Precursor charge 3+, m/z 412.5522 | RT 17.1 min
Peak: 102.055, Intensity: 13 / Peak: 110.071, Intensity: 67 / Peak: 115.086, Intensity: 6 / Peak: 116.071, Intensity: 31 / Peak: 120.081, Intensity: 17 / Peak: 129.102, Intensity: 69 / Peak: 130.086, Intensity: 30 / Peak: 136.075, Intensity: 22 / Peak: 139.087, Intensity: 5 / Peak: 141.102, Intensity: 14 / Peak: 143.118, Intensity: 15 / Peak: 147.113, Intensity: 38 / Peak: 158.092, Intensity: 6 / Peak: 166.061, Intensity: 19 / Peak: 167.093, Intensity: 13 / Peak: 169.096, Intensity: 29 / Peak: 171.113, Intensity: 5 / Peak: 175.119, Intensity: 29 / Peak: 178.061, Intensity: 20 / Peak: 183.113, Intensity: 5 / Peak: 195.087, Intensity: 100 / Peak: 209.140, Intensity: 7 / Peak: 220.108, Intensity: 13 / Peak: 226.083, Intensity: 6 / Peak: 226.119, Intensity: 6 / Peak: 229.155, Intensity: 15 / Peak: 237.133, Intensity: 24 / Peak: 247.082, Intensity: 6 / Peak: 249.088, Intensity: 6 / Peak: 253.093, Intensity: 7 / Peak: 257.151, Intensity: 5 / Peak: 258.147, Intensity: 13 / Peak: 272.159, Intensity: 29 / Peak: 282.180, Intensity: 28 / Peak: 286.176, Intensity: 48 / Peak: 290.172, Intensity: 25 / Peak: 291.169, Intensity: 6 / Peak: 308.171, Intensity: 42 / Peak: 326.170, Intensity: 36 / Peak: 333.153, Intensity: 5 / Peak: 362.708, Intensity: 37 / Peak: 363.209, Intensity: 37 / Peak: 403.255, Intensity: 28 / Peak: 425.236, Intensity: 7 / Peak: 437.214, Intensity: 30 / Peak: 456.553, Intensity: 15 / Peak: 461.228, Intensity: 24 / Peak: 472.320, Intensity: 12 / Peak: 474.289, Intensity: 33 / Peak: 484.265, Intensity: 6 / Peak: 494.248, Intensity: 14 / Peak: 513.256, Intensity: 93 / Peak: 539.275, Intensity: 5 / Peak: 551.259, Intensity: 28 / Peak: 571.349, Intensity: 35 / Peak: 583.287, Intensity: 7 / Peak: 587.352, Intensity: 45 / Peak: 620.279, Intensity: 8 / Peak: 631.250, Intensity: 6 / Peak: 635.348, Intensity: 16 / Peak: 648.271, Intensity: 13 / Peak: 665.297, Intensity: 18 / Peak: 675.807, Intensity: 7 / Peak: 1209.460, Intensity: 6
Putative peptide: GHLENNPALE[Methyl]K
Confidence in the match: 90%
Other candidates: none found
Modifications: methylation on E10
Chemical formula: C53H86N16O18
Precursor mass error: +3.4 ppm
Bond coverage: 9 of 10
Neutral mass: 1234.635 Da
Order taken from the database: G1-H2
Interpreted peaks: b2+ (195.087); y1-H2O+ (129.102); imm(H) (110.071); y5++ (286.176); b3+ (308.171); y1+ (147.113); y5+ (571.349); y4+ (474.289); b4+ (437.214); y1-NH3+ (130.086); y2-H2O+ (272.159); int PA (169.096); int PAL (282.180); b5+ (551.259); y3+ (403.255); y2+ (290.172); b6+ (665.297); int LE[Methyl]-CO (229.155); int PA-CO (141.102); b6-NH3+ (648.271); imm(E) (102.055); a2+ (167.093); int PALE[Methyl] (425.236); b6++ (333.153); int LE[Methyl] (257.151)

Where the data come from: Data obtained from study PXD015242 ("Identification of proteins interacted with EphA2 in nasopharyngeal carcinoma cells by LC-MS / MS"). The material is from Homo sapiens. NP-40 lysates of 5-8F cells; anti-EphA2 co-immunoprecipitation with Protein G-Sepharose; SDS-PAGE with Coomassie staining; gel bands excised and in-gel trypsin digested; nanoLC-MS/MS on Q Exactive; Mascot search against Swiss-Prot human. Conditions of this sample: strain: 5-8F nasopharyngeal carcinoma cell line; material: cell lysate; health: nasopharyngeal carcinoma; extract: anti-EphA2 co-immunoprecipitate, SDS-PAGE in-gel tryptic digest. Digestion was done with trypsin. These are HCD spectra acquired on Q Exactive.